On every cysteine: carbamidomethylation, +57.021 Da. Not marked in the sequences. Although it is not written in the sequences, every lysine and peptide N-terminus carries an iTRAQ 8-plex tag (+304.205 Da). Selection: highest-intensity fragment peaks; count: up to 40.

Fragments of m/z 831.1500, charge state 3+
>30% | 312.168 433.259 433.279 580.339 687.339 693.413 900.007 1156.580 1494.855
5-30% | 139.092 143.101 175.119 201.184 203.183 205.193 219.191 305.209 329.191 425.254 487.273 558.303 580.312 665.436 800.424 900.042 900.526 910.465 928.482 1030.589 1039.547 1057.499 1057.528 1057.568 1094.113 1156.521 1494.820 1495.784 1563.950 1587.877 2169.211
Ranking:
#1 QFIPIKVEQIEAGTPGR, 99%
Modifications: only the fixed ones
Elemental formula: C99[13C]14H187N29[15N]2O31
Monoisotopic mass: 2490.4420 Da
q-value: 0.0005
Protein: Thioredoxin reductase 1, cytoplasmic (TXNRD1, A0ABI7XWG7)
Ion assignments: [(175.119, "y1"), (312.168, "y3-NH3"), (329.191, "y3"), (433.279, "b1"), (558.303, "y6"), (580.339, "b2"), (665.436, "a3"), (687.339, "y7"), (693.413, "b3"), (800.424, "y8"), (900.007, "y14 2+"), (910.465, "y9-H2O"), (928.482, "y9"), (1057.528, "y10"), (1156.580, "y11"), (1563.950, "b8")]

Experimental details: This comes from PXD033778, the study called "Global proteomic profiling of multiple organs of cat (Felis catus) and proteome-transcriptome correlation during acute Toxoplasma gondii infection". Organism(s): Felis catus. The sample: time: 7 days post-infection. The proteins underwent trypsin digestion. Instrument | TripleTOF 5600.